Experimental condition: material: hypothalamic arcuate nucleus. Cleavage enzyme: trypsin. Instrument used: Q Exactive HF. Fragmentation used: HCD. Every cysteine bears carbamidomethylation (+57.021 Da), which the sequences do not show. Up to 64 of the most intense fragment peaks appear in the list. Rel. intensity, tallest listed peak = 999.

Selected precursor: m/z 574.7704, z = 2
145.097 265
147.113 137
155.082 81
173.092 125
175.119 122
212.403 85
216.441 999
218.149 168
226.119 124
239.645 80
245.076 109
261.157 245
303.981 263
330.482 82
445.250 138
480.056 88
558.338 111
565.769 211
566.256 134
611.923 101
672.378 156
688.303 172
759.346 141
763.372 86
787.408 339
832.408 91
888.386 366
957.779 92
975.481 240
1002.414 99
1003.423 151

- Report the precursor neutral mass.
  Neutral mass: 1147.526 Da; formula: (m/z − 1.00728) × 2.

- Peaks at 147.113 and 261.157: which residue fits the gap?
  Subtraction gives 114.044, which matches the residue mass of asparagine (N) (114.043).

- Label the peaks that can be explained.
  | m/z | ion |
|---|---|
| 147.113 | y1 +K |
| 261.157 | y2 +N |
| 688.303 | b5 |
| 759.346 | b6 +A |
| 888.386 | b7 +E |
| 565.769 | precursor-H2O^2 |
| 566.256 | precursor-NH3^2 |

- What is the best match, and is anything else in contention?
  RSWEEAENK
Conf.: confident, 98%